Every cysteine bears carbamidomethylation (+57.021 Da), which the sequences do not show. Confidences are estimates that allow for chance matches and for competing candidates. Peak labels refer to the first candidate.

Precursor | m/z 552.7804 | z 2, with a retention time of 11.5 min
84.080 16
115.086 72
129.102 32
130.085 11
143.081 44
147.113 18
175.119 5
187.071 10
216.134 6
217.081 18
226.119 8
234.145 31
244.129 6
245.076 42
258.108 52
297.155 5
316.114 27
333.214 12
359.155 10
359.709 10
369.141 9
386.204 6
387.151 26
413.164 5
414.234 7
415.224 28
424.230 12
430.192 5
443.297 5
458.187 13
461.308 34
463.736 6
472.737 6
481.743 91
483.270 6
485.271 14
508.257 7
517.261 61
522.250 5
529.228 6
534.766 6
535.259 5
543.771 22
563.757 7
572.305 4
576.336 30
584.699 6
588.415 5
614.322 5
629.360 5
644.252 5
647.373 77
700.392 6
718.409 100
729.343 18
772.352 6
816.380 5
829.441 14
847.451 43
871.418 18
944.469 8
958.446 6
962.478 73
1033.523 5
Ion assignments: y(1) +K at 147.113 | y(2) +S at 234.145 | y(3) +V at 333.214 | y(4) +K at 461.308 | y(5) +N(+0.98) at 576.336 | y(6) +A at 647.373 | y(7) +A at 718.409 | y(7)^2 at 359.709 | y(8) +E at 847.451 | y(8)^2 at 424.230 | y(9) +D at 962.478 | y(9)^2 at 481.743 | y(10) +A at 1033.523 | y(10)^2 at 517.261 | b(2) +AA at 143.081 | b(3) +D at 258.108 | b(4) +E at 387.151 | b(5) +A at 458.187 | b(6) +A at 529.228 | b(7) +N(+0.98) at 644.252 | b(8) +K at 772.352 | b(9) +V at 871.418 | b(10) +S at 958.446 | y(1)-H2O at 129.102 | y(1)-NH3 at 130.085 | y(2)-H2O at 216.134 | y(4)-H2O at 443.297 | y(6)-H2O at 629.360 | y(7)-H2O at 700.392 | y(8)-H2O at 829.441 | y(8)-H2O^2 at 415.224 | y(9)-H2O at 944.469 | y(9)-H2O^2 at 472.737 | y(10)-H2O^2 at 508.257 | b(4)-H2O at 369.141 | a(2) at 115.086 | a(4) at 359.155 | a(5) at 430.192 | parent-H2O^2 at 543.771 | int AD at 187.071 | int DE-CO at 217.081 | int N(+0.98)K at 244.129 | int DE at 245.076 | int ADE at 316.114 | int AAN(+0.98)K at 386.204 | int AN(+0.98)KV at 414.234 | imm(K-NH3) at 84.080
ID: AADEAAN(+0.98)KVSK (0.99)
PTMs: deamidation on N7; Theoretical neutral mass: 1103.5459 Da; Explained intensity: 91%; Cleavages seen: 10 of 10; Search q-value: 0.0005; From protein: NAD(P)-binding domain-containing protein (KIW84_075688, A0A9D4ZZT6); Position in protein: 375-385; Protein's organism: Pisum sativum; Precursor neutral mass: 1103.546 Da; Stretches of unproven order: none

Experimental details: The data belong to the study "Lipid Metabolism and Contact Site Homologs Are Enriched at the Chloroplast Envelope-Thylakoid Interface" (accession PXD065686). Sample species: Lathyrus oleraceus. The sample: material: chloroplast membrane fraction; extract: sucrose gradient membrane fraction, in-gel tryptic digest. Proteolysis: trypsin. Run on Orbitrap Eclipse.